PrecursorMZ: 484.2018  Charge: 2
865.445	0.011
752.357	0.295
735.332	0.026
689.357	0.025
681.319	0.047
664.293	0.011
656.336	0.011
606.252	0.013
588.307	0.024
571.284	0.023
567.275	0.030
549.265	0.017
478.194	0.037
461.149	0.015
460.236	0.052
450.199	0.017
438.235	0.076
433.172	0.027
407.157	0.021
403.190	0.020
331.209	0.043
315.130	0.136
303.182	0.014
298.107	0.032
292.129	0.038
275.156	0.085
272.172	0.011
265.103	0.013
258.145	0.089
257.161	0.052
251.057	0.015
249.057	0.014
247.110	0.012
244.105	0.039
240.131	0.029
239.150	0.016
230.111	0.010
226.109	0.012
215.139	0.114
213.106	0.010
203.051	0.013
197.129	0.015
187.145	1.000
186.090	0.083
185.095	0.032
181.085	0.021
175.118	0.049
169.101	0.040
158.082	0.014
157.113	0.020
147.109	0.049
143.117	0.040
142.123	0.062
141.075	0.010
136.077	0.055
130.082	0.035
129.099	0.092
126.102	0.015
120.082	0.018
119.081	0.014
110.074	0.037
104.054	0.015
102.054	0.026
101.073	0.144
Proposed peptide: EC(+45.99)TQEGVR
Reliability: highly likely
Mods: methylthio (MMTS) blocking on C2
Elemental formula: C36H62N12O15S2
Matched intensity: 7%
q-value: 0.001
Peak identities:
- a1, 102.05
- y1, 175.12
- y2-NH3, 257.16
- y3, 331.21
- y5-NH3, 571.28
- y5, 588.31
- y6, 689.36

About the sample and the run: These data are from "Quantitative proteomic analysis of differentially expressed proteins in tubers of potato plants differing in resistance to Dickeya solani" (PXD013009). Sampled organism(s): Solanum tuberosum. The sample: material: tuber tissue. Protease for the digest: trypsin. Data were collected on Q Exactive.